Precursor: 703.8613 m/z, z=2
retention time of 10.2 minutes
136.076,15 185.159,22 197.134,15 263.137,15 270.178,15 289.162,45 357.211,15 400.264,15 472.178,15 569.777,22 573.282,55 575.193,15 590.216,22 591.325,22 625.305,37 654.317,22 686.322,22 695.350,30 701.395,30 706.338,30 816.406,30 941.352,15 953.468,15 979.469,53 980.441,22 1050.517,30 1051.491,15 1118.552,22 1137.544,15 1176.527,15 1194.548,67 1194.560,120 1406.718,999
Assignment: VLGSAYDKHFGGR (99%)
Elemental formula: C63H95N19O18 | Error: -1.6 ppm | Backbone bonds with an ion: 9 of 12 | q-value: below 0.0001 | Measured neutral mass: 1405.708 Da | Stretches of unproven order: H9-F10, G11-R13
Ion assignments:
289.16  y3
573.28  y5
701.40  y6
816.41  y7
979.47  y8
1050.52  y9
1137.54  y10
1194.56  y11
654.32  y12++
270.18  b3
357.21  b4
591.33  b6
706.34  b7
1118.55  b10
953.47  b9-H2O
695.35  precursor-NH3++
1406.72  precursor
136.08  Y immonium

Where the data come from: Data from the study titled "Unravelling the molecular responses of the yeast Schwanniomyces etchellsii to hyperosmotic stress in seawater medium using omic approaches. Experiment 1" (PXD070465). The sample: organism: Schwanniomyces etchellsii; strain: CECT 11406; material: yeast cells. Proteolysis was carried out with trypsin. Analysis was carried out on TripleTOF 6600+.